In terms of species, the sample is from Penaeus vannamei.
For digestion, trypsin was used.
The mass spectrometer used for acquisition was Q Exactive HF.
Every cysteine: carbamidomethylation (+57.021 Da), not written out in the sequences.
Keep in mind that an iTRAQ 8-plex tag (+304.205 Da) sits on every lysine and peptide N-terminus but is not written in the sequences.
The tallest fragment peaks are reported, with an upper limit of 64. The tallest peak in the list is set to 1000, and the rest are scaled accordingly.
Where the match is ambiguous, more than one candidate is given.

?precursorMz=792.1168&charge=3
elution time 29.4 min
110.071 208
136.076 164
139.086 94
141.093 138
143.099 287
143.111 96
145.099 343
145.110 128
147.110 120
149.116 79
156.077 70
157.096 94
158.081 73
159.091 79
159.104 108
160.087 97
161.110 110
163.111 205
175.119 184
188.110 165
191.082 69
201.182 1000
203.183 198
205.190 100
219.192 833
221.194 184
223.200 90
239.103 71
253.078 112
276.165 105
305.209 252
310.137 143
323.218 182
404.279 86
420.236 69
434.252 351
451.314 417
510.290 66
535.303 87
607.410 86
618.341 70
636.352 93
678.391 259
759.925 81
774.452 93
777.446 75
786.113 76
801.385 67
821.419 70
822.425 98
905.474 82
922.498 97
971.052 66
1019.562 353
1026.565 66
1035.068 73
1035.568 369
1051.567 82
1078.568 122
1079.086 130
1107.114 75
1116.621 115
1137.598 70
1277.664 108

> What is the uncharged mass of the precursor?
Taking the proton mass 1.00728 off the m/z and then multiplying by 3 gives 2373.329 Da.

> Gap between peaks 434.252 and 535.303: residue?
They sit 101.051 apart, and that matches threonine (T) (residue mass 101.048).

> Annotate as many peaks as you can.
451.31 is y1, 607.41 is y3, 922.50 is y6, 1019.56 is y7, 510.29 is y7^2, 971.05 is y12^2, 434.25 is b1, 535.30 is b2, 636.35 is b3, 822.43 is b4, 678.39 is b6^2, 618.34 is b3-H2O, 905.47 is b5-H2O, 786.11 is precursor-H2O^3, 159.09 is imm. W

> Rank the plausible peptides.
ETTWTKPEGEGVK (99%)

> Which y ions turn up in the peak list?
y1, y3, y6, y7 and y12.

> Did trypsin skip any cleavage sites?
Zero missed sites.

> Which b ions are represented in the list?
b1, b2, b3, b4 and b6.

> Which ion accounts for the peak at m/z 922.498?
Ion y6 is the peak at m/z 922.498: the last 6 residues (EGEGVK), charge 1+.